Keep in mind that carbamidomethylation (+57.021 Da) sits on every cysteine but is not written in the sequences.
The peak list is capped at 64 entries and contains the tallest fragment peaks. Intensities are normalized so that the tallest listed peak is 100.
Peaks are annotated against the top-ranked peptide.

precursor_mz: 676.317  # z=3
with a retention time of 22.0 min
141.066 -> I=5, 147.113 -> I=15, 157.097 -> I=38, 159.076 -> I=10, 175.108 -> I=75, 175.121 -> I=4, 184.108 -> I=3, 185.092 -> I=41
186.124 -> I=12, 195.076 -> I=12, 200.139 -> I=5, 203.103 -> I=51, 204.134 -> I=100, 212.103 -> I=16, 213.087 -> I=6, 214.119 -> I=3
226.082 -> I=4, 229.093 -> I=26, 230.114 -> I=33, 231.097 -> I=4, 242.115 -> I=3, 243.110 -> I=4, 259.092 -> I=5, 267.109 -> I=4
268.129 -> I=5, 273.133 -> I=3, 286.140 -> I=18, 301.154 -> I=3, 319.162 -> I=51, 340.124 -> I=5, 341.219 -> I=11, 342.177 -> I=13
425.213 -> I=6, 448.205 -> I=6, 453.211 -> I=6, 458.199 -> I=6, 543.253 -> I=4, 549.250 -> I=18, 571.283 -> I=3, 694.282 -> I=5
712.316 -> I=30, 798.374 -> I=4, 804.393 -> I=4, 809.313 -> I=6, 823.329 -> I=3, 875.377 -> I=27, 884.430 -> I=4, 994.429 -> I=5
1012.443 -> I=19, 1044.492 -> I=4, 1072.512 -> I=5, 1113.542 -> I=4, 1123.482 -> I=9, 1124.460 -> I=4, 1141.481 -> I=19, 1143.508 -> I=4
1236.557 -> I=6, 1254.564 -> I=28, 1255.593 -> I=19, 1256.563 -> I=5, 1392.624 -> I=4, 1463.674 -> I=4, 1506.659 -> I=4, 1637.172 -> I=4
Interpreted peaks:
* 147.113 = y1
* 204.134 = y2
* 319.162 = y3
* 448.205 = y4
* 549.250 = y5
* 712.316 = y6
* 875.377 = y7
* 1012.443 = y8
* 1141.481 = y9
* 1254.564 = y10
* 798.374 = y13^2
* 203.103 = b2
* 186.124 = y2-H2O
* 301.154 = y3-H2O
* 994.429 = y8-H2O
* 1124.460 = y9-NH3
* 1236.557 = y10-H2O
* 1463.674 = y12-H2O
* 185.092 = b2-H2O
* 286.140 = b3-H2O
* 175.108 = a2
* 212.103 = internal TQ-H2O
* 213.087 = internal TE-H2O
* 229.093 = internal NN
* 230.114 = internal TQ
* 231.097 = internal TE
* 243.110 = internal QN
* 267.109 = internal EH
* 341.219 = internal NII
* 342.177 = internal NNI
* 458.199 = internal TQNN
* 543.253 = internal IEHY
Sequence: TTTQNNIIEHYYTEN[Deamidated]GK [0.99]
Elemental formula: C87H131N23O33
Matched intensity: 76%
Bonds covered: 12 of 16
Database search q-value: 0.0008
Neutral mass: 2025.929 Da
Order not shown by the fragments: T3-Q4, N5-I7

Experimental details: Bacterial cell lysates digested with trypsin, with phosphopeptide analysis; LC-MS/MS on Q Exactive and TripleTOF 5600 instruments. Conditions of this sample: organism: Helicobacter pylori. Cleaved with trypsin.